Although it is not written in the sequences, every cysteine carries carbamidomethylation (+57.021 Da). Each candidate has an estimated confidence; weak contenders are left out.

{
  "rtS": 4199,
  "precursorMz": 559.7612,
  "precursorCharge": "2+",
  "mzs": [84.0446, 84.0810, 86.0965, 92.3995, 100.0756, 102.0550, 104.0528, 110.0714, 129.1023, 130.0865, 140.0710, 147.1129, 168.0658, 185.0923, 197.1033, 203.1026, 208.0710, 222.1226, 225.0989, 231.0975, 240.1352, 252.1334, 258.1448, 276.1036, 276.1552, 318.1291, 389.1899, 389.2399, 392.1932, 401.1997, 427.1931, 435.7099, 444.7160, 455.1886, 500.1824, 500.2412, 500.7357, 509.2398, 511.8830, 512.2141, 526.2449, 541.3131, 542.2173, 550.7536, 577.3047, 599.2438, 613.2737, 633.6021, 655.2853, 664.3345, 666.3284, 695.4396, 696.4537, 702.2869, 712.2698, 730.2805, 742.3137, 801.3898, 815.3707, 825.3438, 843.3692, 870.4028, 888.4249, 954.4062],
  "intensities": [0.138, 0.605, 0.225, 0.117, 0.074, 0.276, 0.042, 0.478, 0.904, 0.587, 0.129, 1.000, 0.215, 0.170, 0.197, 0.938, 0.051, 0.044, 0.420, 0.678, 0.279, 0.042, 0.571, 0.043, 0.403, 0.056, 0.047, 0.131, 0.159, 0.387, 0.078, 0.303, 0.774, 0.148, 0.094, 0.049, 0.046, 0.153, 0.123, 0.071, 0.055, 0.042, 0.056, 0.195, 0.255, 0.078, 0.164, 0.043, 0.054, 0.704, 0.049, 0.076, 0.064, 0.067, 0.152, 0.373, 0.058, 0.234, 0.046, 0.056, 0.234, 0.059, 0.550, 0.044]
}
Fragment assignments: y1 +K = 147.1129; y2 +E = 276.1552; y3 +L = 389.2399; y5 +GM = 577.3047; y6 +S = 664.3345; y7 +H = 801.3898; y7²⁺ = 401.1997; y8 +S = 888.4249; y8²⁺ = 444.7160; y9²⁺ +E = 509.2398; b2 +TE = 231.0975; b3 +S = 318.1291; b4 +H = 455.1886; b5 +S = 542.2173; b6 +G = 599.2438; b7 +M = 730.2805; b8 +L = 843.3692; y1-H2O = 129.1023; y1-NH3 = 130.0865; y2-H2O = 258.1448; y7-H2O²⁺ = 392.1932; y8-H2O²⁺ = 435.7099; b7-H2O = 712.2698; b9-H2O = 954.4062; a2 = 203.1026; a4 = 427.1931; a7 = 702.2869; a8 = 815.3707; parent-H2O²⁺ = 550.7536; int. SH-CO = 197.1033; int. SH = 225.0989; int. SGM = 276.1036; imm(E-H2O) = 84.0446; imm(K-NH3) = 84.0810; imm(L/I) = 86.0965; imm(E) = 102.0550; imm(M) = 104.0528; imm(H) = 110.0714
Peptide: TESHSGMLEK (uncertain, 50%); alternatively TESHSGMIEK (uncertain, 50%)
I/L variants: identical fragment masses.

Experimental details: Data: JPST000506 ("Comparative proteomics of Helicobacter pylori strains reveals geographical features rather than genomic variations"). Proteins were proteolysed with trypsin.